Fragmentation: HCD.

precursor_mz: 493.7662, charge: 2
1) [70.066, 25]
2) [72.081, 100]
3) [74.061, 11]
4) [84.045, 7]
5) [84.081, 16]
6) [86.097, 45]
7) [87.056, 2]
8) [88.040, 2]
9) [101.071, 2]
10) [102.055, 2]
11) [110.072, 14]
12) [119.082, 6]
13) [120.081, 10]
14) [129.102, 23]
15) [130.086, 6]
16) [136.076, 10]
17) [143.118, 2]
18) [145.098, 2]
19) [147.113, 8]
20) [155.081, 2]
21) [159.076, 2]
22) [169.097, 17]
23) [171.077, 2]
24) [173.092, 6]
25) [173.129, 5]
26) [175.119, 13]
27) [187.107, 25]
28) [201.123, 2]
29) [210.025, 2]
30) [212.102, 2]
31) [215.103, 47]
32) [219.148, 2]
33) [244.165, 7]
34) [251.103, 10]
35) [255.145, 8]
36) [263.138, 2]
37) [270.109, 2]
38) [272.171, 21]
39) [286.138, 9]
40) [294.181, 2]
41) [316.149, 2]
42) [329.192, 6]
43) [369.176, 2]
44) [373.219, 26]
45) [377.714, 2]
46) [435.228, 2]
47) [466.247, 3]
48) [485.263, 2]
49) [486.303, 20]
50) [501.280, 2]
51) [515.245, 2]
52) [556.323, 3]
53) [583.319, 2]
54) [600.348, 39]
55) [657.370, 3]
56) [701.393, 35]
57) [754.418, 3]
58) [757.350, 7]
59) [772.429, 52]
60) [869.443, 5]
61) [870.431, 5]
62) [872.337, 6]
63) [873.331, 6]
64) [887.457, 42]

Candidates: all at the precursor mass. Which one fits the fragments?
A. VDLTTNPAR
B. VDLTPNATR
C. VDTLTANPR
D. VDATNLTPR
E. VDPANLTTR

Choice D (VDATNLTPR). Compare the matched b and y ions: 4 for A, 4 for B, 6 for C, 10 for D and 4 for E.

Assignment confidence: very high
Fragment ions: 70.066 Imm-P, 72.081 Imm-V, 74.061 Imm-T, 86.097 Imm-L/I, 87.056 Imm-N, 88.040 Imm-D, 145.098 int AT-28, 155.081 int AT-18, 173.092 int AT, 175.119 y1, 187.107 a2, 215.103 b2, 255.145 y2-17, 272.171 y2, 286.138 b3, 369.176 b4-18, 373.219 y3, 377.714 y7-18(2+), 435.228 y8-18(2+), 486.303 y4, 583.319 y5-17, 600.348 y5, 701.393 y6, 754.418 y7-18, 772.429 y7, 869.443 y8-18, 870.431 y8-17, 887.457 y8